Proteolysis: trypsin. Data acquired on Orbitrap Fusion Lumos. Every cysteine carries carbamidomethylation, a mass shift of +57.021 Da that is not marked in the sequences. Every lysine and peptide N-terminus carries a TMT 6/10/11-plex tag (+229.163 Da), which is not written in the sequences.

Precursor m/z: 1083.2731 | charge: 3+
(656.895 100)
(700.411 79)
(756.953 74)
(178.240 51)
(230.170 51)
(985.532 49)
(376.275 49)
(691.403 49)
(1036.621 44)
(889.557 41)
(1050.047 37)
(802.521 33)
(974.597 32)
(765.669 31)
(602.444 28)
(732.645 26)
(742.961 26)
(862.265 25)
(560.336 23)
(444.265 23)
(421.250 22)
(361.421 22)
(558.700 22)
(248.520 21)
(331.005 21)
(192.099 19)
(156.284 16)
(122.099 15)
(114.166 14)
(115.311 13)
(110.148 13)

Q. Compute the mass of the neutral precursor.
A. First m/z − 1.00728, then × 3: 3246.797 Da.

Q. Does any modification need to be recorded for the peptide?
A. No, there is none to report.

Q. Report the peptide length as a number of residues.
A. It contains 22 residues.

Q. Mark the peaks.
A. 230.170 is cleaved tag, 376.275 is y1, 602.444 is y3, 656.895 is b7^2, 691.403 is b8-18^2, 700.411 is b8^2, 756.953 is b9^2, 802.521 is y5, 889.557 is y6, 974.597 is b4, 985.532 is b13^2, 1036.621 is y7, 1050.047 is b14^2

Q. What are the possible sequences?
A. {"LCNKPIQSLPNMDEIFSEALLK": "99%"}

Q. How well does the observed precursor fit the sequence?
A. That is an error of +0.3 ppm, since the calculated m/z is 1083.2728.